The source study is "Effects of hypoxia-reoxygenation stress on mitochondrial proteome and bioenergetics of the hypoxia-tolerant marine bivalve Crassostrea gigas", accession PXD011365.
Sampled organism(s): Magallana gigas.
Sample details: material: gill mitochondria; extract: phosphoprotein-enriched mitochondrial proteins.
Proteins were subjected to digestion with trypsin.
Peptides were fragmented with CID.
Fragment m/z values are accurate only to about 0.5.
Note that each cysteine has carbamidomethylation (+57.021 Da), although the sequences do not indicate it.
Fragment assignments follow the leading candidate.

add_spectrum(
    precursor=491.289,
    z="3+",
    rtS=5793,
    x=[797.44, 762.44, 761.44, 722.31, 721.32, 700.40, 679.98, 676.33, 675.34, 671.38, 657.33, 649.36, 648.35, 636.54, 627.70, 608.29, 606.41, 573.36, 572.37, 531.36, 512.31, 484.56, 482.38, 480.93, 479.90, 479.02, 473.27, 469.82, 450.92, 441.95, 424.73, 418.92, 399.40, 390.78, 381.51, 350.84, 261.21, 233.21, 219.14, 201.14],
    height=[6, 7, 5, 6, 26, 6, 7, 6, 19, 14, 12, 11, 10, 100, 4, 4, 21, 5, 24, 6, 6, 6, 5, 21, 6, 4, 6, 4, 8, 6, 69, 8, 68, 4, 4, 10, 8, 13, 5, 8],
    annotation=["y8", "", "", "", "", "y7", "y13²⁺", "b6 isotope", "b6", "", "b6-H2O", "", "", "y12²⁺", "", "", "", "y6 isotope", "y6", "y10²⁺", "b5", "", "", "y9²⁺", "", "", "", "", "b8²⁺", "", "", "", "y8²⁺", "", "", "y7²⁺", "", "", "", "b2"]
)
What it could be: {"LSPITYPQGLALAK": "99%"}
Theoretical neutral mass: 1470.8446 Da
Explained intensity: 55%
Bonds covered: 7 of 13
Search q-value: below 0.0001